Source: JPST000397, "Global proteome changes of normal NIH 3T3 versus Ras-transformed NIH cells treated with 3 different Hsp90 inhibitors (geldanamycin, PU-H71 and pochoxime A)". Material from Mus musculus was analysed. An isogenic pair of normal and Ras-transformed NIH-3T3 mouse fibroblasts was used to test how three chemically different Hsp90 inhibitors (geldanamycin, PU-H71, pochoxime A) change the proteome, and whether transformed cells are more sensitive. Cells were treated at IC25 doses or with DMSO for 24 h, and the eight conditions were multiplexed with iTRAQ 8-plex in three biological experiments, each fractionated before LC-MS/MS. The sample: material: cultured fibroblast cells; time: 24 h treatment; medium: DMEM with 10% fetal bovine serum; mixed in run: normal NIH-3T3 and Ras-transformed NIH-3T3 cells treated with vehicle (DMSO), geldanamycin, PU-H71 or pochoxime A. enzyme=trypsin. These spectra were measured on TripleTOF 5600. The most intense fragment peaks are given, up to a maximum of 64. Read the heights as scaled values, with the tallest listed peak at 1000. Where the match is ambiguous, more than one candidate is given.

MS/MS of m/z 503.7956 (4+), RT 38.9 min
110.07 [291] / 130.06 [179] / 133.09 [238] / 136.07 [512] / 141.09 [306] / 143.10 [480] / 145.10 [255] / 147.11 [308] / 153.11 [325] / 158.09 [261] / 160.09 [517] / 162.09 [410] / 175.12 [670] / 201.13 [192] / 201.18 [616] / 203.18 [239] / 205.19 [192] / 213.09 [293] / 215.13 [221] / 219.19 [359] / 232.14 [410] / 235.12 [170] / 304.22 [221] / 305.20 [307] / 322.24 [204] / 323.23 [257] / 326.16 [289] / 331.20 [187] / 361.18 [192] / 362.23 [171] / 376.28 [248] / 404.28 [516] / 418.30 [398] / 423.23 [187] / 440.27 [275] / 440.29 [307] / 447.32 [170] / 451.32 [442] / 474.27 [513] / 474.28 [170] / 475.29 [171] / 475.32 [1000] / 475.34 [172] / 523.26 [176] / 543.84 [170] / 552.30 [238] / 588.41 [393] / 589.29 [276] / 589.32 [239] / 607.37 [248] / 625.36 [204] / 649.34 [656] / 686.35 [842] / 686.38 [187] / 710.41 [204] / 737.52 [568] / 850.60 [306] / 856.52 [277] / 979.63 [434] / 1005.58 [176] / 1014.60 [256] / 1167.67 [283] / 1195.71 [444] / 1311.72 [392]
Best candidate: (+304.21)-K(+304.21)IEFSLPDLEGR [confident, 99%]
Error: -1.5 ppm
Intensity explained: 25%
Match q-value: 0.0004
Peak annotations:
158.09 → y1-NH3
175.12 → y1
232.14 → y2
361.18 → y3
474.27 → y4
589.29 → y5
607.37 → b5++
686.35 → y6
737.52 → b1
850.60 → b2
979.63 → b3
1195.71 → b5-H2O